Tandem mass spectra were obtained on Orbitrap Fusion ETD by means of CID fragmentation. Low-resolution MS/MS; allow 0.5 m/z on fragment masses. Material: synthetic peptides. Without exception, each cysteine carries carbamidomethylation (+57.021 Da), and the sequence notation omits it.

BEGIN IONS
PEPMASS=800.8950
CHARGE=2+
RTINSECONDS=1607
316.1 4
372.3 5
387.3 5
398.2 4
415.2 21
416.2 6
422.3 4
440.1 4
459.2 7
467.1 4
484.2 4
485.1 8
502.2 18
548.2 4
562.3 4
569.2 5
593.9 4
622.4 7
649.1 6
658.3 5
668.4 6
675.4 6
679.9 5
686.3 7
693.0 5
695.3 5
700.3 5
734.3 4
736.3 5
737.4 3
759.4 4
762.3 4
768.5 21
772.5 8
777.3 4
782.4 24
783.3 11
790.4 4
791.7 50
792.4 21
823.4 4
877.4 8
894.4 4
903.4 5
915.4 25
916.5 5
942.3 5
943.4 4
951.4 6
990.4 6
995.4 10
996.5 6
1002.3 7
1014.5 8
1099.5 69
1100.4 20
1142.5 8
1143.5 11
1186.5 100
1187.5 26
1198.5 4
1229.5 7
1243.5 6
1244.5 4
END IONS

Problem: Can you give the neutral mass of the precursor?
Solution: 1599.775 Da, found by subtracting 1.00728 from the m/z and multiplying the difference by 2.

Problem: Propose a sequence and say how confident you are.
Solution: NSNVPVLDSSESPQK (confidence 99%)

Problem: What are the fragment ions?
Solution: 316.1 b3; 372.3 y3; 398.2 b4-NH3; 415.2 b4; 416.2 b4 isotope; 459.2 y4; 484.2 a5; 593.9 y11++; 658.3 y6-NH3; 675.4 y6; 700.3 y13++; 762.3 y7; 791.7 precursor-H2O++; 877.4 y8; 990.4 y9; 995.4 b10-H2O; 1142.5 b11; 1186.5 y11; 1187.5 y11 isotope; 1229.5 b12

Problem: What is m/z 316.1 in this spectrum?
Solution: m/z 316.1: b3, the first 3 residues (NSN), charge 1+.

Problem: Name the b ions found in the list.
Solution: b3, b4, b11 and b12.